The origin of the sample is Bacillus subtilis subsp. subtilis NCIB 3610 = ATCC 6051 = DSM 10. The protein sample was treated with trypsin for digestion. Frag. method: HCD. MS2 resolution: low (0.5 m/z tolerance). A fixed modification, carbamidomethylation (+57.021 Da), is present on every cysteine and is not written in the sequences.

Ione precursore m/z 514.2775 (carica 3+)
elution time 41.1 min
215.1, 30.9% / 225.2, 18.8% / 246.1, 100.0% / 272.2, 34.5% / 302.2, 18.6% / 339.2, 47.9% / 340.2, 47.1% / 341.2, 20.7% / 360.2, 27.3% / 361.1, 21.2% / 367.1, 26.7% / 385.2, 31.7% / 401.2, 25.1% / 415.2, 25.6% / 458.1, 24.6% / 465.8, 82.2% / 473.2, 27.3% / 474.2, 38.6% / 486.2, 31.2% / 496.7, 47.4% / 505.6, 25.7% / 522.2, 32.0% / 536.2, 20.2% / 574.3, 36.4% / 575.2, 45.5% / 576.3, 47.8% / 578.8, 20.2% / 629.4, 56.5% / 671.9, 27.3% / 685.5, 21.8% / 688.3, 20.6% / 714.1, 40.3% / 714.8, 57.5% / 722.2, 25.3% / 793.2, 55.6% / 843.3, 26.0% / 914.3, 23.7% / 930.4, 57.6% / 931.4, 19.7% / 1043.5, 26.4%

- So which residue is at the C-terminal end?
  R (arginine).

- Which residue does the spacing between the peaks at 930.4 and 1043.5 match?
  Here the gap is 113.1, a match for leucine or isoleucine (L/I) with its residue mass of 113.1.

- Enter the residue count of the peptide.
  Number of residues: 14.

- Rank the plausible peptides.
  1) LGLTIIHAETMDAR - firm, 99%

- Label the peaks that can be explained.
  y2 at 246.1; y3 at 361.1; b4 at 385.2; b8-H2O^2 at 401.2; y8^2 at 465.8; y9^2 at 522.2; y10^2 at 578.8; y11^2 at 629.4; y13^2 at 714.8; y6 at 722.2; y7 at 793.2; y8 at 930.4; y8 M+1 at 931.4; y9 at 1043.5

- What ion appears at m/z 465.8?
  mz=465.8; ion=y8^2; description=the last 8 residues (HAETMDAR), charge 2+

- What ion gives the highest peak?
  The identity of the m/z 246.1 peak is y2: the last 2 residues (AR), charge 1+.

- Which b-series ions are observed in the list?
  b4.

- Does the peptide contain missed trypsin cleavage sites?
  None were missed.